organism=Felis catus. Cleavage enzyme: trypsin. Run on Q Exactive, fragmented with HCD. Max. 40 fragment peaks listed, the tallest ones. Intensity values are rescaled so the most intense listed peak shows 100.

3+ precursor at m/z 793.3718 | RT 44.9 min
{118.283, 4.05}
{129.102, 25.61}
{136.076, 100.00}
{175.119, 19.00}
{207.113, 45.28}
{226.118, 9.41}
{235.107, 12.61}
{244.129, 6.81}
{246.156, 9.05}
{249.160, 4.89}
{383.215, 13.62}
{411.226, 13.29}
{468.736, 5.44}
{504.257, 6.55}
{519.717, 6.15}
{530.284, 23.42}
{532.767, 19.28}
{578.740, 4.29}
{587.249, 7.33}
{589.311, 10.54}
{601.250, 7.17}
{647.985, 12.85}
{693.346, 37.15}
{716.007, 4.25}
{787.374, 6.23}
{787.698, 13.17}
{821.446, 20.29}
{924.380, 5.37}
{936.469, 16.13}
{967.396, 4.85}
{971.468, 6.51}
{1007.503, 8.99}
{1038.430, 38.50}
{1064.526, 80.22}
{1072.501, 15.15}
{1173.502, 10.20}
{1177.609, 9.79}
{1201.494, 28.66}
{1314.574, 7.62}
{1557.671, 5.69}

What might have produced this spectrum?
AYSDMREANYIGADKYFHAR
Probability correct: 99%

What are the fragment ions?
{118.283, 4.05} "?"
{129.102, 25.61} "?"
{136.076, 100.00} "immonium Y"
{175.119, 19.00} "y1"
{207.113, 45.28} "a2"
{226.118, 9.41} "?"
{235.107, 12.61} "b2"
{244.129, 6.81} "internal-DK"
{246.156, 9.05} "y2"
{249.160, 4.89} "?"
{383.215, 13.62} "y3"
{411.226, 13.29} "y6 2+"
{468.736, 5.44} "y7 2+"
{504.257, 6.55} "y8 2+"
{519.717, 6.15} "b9 2+"
{530.284, 23.42} "y4"
{532.767, 19.28} "y9 2+"
{578.740, 4.29} "?"
{587.249, 7.33} "?"
{589.311, 10.54} "y10 2+"
{601.250, 7.17} "b10 2+"
{647.985, 12.85} "?"
{693.346, 37.15} "y5"
{716.007, 4.25} "?"
{787.374, 6.23} "parent-H2O 3+"
{787.698, 13.17} "parent-NH3 3+"
{821.446, 20.29} "y6"
{924.380, 5.37} "b8"
{936.469, 16.13} "y7"
{967.396, 4.85} "?"
{971.468, 6.51} "y16 2+"
{1007.503, 8.99} "y8"
{1038.430, 38.50} "b9"
{1064.526, 80.22} "y9"
{1072.501, 15.15} "y18 2+"
{1173.502, 10.20} "a10"
{1177.609, 9.79} "y10"
{1201.494, 28.66} "b10"
{1314.574, 7.62} "b11"
{1557.671, 5.69} "b14"

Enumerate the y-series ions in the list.
y1, y2, y3, y4, y5, y6, y7, y8, y9, y10, y16 and y18.

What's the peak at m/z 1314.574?
m/z 1314.574 is due to b11, that is, the first 11 residues (AYSDMREANYI), charge 1+.